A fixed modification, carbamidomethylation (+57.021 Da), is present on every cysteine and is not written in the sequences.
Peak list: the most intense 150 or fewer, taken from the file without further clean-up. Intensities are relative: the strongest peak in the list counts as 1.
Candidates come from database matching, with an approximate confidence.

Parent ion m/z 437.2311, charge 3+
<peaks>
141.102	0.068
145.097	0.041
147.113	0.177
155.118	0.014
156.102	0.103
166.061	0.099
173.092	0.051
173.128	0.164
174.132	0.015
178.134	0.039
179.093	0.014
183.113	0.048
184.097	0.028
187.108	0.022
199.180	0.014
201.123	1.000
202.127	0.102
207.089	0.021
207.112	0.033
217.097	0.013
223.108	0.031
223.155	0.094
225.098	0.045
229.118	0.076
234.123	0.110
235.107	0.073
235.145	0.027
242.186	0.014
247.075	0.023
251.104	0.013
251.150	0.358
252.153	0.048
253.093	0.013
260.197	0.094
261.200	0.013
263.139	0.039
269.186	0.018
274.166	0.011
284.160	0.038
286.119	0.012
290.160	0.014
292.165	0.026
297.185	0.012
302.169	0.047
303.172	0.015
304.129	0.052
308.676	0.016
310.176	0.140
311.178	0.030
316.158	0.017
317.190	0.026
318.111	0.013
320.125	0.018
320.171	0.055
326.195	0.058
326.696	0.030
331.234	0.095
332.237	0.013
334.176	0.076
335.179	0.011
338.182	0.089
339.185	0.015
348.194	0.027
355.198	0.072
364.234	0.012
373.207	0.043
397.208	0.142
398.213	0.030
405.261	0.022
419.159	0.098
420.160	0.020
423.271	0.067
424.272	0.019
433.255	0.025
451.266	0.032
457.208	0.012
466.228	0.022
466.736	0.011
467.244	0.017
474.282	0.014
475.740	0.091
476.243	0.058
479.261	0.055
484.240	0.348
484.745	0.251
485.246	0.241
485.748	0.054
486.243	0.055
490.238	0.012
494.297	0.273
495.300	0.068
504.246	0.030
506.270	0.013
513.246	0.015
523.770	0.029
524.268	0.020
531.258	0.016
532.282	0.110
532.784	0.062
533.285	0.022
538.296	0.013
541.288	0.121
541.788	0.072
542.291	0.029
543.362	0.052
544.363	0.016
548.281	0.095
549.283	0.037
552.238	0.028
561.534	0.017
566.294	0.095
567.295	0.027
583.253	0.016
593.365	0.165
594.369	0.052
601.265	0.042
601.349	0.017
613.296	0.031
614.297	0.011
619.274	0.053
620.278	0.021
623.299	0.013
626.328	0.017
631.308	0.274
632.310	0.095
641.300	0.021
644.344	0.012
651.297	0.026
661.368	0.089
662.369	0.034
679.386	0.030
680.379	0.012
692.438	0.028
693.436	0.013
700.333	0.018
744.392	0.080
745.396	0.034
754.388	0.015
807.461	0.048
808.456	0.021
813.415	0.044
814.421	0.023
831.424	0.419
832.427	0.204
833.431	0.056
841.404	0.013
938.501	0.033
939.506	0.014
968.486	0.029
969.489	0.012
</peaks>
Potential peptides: {"DILHSIFSSYK": "99%"}
Mods: none
Chemical formula: C61H92N14O18
Monoisotopic mass: 1308.6714 Da
Error: +0.1 ppm
Protein: Importin-5 (IPO5, O00410)
Location: 844-854
Organism: Homo sapiens
Assigned peaks: y1 +K = 147.113 | y2 +Y = 310.176 | y3 +S = 397.208 | y4 +S = 484.240 | y5 +F = 631.308 | y5^2 = 316.158 | y6 +I = 744.392 | y7 +S = 831.424 | y8 +H = 968.486 | y9^2 +L = 541.288 | b2 +DI = 229.118 | b4 +LH = 479.261 | b5 +S = 566.294 | y2-H2O = 292.165 | y4-H2O = 466.228 | y5-H2O = 613.296 | y7-H2O = 813.415 | y8-H2O^2 = 475.740 | y9-H2O^2 = 532.282 | b5-H2O = 548.281 | b6-H2O = 661.368 | a2 = 201.123 | a4 = 451.266 | a5 = 538.296 | HS-H2O internal = 207.089 | FS-CO internal = 207.112 | FS-H2O internal = 217.097 | SY-CO internal = 223.108 | LH-CO internal = 223.155 | HS internal = 225.098 | FS internal = 235.107 | SY internal = 251.104 | LH internal = 251.150 | LHS-H2O internal = 320.171 | LHS internal = 338.182 | SIF internal = 348.194 | ILH internal = 364.234 | a2+i = 202.127 | LH internal+i = 252.153 | y2+i = 311.178 | LHS internal+i = 339.185 | y3+i = 398.213 | y8-H2O^2+i = 476.243 | y9-H2O^2+i = 532.784 | y9-H2O^2+2i = 533.285 | y9^2+i = 541.788 | y9^2+2i = 542.291 | b5-H2O+i = 549.283 | b5+i = 567.295 | y5-H2O+i = 614.297 | y5+i = 632.310 | b6-H2O+i = 662.369 | y6+i = 745.396 | y7-H2O+i = 814.421 | y7+i = 832.427 | y7+2i = 833.431 | y8+i = 969.489

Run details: The origin of the sample is Homo sapiens. Sample details: strain: NB4; material: cells; medium: RPMI-1640; method: label-free nanoLC-MS/MS, Q Exactive, Top10 HCD. Fragmentation type: HCD.